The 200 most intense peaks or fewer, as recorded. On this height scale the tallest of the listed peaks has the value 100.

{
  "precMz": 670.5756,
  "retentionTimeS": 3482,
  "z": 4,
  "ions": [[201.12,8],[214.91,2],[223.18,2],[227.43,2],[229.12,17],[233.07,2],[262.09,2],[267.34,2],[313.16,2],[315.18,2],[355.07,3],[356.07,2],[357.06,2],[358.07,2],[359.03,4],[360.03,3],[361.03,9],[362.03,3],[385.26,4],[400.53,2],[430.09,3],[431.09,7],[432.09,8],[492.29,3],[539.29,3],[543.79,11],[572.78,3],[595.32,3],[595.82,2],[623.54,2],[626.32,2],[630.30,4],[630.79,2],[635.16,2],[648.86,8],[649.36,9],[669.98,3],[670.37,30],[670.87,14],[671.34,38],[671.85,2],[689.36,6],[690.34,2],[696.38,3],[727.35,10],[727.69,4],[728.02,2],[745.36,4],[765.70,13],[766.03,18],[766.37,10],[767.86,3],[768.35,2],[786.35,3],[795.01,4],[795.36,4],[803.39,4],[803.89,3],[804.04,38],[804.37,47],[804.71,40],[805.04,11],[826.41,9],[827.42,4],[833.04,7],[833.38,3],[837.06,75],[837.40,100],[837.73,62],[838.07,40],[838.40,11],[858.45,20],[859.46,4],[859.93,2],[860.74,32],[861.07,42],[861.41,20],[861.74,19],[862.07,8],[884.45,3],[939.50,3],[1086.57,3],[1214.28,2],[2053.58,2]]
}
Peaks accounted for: y6 = 689.36, y7 = 826.41, y8 = 939.50, y10++ = 595.32, y15+++ = 626.32, y18+++ = 727.35, y19+++ = 765.70, y20+++ = 804.04, y21+++ = 837.06, y22+++ = 860.74, internal SL = 201.12, y10++ 13C = 595.82, y18+++ 13C = 727.69, y18+++ 13C2 = 728.02, y19+++ 13C = 766.03, y19+++ 13C2 = 766.37, y20+++ 13C = 804.37, y20+++ 13C2 = 804.71, y20+++ 13C3 = 805.04, y7 13C = 827.42, y21+++ 13C = 837.40, y21+++ 13C2 = 837.73, y21+++ 13C3 = 838.07, y22+++ 13C = 861.07, y22+++ 13C2 = 861.41, y22+++ 13C3 = 861.74
Sequences that fit:
#1 VAVDDSESLRC[+57.0215]EELHLHAENLSR	0.90
Formula: C110H179N35O41S
Mass error: +0.5 ppm
Bonds covered: 10 of 22
Species: Homo sapiens
Precursor neutral mass: 2678.273 Da
Stretches of unproven order: S6-S8, L9-E13, L14-H15, A18-R23

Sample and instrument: Material from Homo sapiens was analysed. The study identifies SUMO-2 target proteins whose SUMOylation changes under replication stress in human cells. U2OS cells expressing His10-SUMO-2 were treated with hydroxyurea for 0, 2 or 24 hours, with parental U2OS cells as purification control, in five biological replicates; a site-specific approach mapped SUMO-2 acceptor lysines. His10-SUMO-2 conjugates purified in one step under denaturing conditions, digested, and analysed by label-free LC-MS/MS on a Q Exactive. Sample conditions: strain: U2OS; extract: His10-SUMO-2 conjugate purification (denaturing). Digest: trypsin. MS/MS fragmentation: HCD.